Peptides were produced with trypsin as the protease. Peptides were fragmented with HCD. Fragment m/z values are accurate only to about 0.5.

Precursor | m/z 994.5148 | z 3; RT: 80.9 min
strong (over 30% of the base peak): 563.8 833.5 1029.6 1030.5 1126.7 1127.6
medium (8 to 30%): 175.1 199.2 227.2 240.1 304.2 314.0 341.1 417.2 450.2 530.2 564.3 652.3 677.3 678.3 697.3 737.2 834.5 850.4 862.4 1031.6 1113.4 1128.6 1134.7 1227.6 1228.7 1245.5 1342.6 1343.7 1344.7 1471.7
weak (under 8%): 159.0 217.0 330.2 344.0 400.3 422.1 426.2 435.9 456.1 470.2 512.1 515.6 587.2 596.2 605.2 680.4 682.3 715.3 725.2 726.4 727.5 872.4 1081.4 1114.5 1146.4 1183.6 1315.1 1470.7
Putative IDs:
1) EKETQVFYSITGQGADTPPVGVFIIER [0.99]
Modifications: none; Molecular formula: C135H209N33O43; Calculated mass: 2980.5182 Da; Precursor error: +1.5 ppm; Intensity explained: 60%; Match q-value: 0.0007; Observed mass: 2980.523 Da
Peak labels:
ion	m/z
y1	175.1
b2-H2O	240.1
y2	304.2
y3	417.2
b4-H2O	470.2
y4	530.2
y10^2+	563.8
y5	677.3
b6-H2O	697.3
b6	715.3
y7	833.5
y7 M+1	834.5
b7	862.4
y9	1029.6
y9 M+1	1030.5
y10	1126.7
y10 M+1	1127.6
y22^2+	1183.6
y11	1227.6
y11 M+1	1228.7
y12	1342.6
y12 M+1	1343.7
y14	1470.7